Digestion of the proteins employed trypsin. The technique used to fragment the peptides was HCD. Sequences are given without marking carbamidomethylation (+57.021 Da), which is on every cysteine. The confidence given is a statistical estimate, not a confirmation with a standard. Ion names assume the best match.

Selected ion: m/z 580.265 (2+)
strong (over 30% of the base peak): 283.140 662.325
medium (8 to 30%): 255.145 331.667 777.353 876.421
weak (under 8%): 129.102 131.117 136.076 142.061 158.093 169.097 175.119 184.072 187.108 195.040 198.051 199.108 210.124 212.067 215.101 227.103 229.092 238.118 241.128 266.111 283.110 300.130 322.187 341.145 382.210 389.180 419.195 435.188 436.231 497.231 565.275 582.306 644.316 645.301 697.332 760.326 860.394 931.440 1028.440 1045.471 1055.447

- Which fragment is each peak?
  175.119 -> y(1) +R; 582.306 -> y(4) +YML; 697.332 -> y(5) +D; 860.394 -> y(6) +Y; 931.440 -> y(7) +A; 1045.471 -> y(8) +N; 229.092 -> b(2) +NN; 300.130 -> b(3) +A; 158.093 -> y(1)-NH3; 565.275 -> y(4)-NH3; 283.140 -> y(4)-NH3++; 1028.440 -> y(8)-NH3; 212.067 -> b(2)-NH3; 136.076 -> Imm-Y

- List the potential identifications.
  1) NNAYDYMLR (prob. 0.99)

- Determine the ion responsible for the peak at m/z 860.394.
  The m/z 860.394 peak is y(6), meaning the last 6 residues (YDYMLR), charge 1+.

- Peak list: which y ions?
  y1, y4, y5, y6, y7 and y8.